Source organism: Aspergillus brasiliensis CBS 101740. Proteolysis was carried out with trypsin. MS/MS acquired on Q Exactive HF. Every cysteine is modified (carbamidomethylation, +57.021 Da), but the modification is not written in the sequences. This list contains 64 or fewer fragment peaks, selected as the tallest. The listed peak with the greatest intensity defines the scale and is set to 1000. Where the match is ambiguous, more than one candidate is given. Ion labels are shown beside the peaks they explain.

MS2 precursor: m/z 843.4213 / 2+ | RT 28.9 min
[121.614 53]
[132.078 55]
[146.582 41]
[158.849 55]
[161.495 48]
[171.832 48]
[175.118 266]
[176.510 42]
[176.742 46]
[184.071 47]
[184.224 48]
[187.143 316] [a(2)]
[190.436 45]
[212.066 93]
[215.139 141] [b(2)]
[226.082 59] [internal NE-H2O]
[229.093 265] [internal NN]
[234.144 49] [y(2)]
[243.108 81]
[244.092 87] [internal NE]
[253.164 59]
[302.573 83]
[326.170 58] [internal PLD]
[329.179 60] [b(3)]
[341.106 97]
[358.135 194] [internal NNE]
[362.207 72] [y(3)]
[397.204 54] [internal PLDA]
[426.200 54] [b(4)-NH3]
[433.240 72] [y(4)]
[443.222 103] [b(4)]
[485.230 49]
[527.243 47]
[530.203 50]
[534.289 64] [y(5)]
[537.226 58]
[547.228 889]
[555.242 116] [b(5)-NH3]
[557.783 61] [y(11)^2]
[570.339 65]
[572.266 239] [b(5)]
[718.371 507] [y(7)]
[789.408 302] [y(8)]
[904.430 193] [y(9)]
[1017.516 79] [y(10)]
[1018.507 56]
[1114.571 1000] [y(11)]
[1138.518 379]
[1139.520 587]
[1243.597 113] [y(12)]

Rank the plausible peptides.
TLNNEPLDAPSTAQSK (99%)